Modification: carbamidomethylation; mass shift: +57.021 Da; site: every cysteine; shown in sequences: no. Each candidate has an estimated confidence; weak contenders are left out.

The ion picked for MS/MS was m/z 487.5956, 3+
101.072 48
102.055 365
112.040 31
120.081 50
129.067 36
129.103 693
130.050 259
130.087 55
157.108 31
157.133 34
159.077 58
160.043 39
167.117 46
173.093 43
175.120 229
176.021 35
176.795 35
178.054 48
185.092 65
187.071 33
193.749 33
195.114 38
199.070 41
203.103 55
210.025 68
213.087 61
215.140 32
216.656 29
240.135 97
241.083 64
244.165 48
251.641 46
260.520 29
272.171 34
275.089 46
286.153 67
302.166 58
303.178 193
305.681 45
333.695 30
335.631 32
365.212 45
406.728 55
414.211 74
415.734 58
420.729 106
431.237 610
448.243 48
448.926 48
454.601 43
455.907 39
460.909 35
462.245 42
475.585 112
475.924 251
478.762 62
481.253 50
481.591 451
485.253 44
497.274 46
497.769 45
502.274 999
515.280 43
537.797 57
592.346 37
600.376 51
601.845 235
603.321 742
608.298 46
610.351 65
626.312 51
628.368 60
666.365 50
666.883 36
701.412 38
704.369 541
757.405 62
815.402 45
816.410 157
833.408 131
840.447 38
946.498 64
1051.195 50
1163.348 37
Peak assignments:
  101.072 imm Q
  102.055 a1
  130.050 b1
  157.108 y1-18
  173.093 internal TA
  175.120 y1
  185.092 b3-18^2+
  203.103 internal TT
  241.083 b2-18
  251.641 y4^2+
  286.153 y2-17
  302.166 y5^2+
  303.178 y2
  305.681 b5-18^2+
  414.211 y3-17
  420.729 b7-18^2+
  431.237 y3
  481.591 prec-18^3+
  485.253 y4-17
  497.274 b4-18
  502.274 y4
  515.280 b4
  537.797 y9^2+
  600.376 a5
  601.845 y10^2+
  603.321 y5
  610.351 b5-18
  628.368 b5
  666.365 y11^2+
  704.369 y6
  757.405 b6
  815.402 y7-18
  833.408 y7
  840.447 b7-18
  946.498 y8
Sequence: [+42.0106]-SEKKLETTAQQR
Match confidence: 0.99
Calculated monoisotopic mass: 1459.7631 Da; Precursor mass error: +1.3 ppm; Protein match: Bifunctional 3'-5' exonuclease/ATP-dependent helicase WRN (WRN, Q14191); Residues the ladder does not order: none

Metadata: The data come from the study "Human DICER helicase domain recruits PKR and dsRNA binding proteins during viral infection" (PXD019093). The biological material was derived from Homo sapiens. Immunoprecipitates were precipitated with methanol/ammonium acetate, reduced, alkylated and trypsin-digested. They were analysed by nanoLC-MS/MS on a C18 column (160 min gradient) on a Q Exactive Plus in positive-mode DDA (top 10), with spectral counting. Sample details: material: cell lysate; treatment: Semliki forest virus infection; extract: anti-HA immunoprecipitation.